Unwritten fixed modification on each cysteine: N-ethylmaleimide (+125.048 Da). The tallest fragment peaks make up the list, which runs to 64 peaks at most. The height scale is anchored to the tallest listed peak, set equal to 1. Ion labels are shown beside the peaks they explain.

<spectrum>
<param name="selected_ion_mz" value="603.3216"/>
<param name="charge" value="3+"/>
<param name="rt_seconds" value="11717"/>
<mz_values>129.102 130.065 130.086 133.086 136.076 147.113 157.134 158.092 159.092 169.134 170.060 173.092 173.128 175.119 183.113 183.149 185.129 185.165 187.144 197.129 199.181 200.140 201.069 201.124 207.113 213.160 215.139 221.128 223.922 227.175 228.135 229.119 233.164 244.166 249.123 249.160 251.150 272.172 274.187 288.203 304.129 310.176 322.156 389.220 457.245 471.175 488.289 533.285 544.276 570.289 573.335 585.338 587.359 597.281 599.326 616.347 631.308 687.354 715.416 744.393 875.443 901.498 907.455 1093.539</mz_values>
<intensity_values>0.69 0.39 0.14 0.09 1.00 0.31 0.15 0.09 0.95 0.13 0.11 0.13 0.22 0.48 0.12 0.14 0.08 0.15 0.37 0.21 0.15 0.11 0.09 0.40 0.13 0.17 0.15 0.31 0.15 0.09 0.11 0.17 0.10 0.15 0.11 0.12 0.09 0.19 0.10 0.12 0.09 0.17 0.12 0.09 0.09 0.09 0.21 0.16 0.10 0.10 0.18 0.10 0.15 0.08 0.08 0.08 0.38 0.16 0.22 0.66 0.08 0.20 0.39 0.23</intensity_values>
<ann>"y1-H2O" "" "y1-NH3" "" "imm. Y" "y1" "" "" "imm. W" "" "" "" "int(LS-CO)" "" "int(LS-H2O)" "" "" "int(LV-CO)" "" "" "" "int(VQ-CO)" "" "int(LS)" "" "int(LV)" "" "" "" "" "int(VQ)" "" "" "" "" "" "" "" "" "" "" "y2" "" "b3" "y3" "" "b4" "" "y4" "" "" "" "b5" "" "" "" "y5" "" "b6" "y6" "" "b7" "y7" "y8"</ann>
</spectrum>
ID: M[Oxidation]KLVVQWYLSSFYK (confidence 99%)
Mods: oxidation on M1; Molecular formula: C88H130N18O21S; Share of listed intensity explained: 55%; Cleavages seen: 11 of 13; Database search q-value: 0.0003; Observed mass: 1806.943 Da; Residues whose order the peaks leave open: M1-L3

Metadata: Source organism: Drosophila melanogaster. Conditions of this sample: strain: S2R+; material: cells; genotype: control knockdown (lacZ dsRNA). Protease for the digest: trypsin. The instrument was Q Exactive Plus, and the fragmentation method was HCD.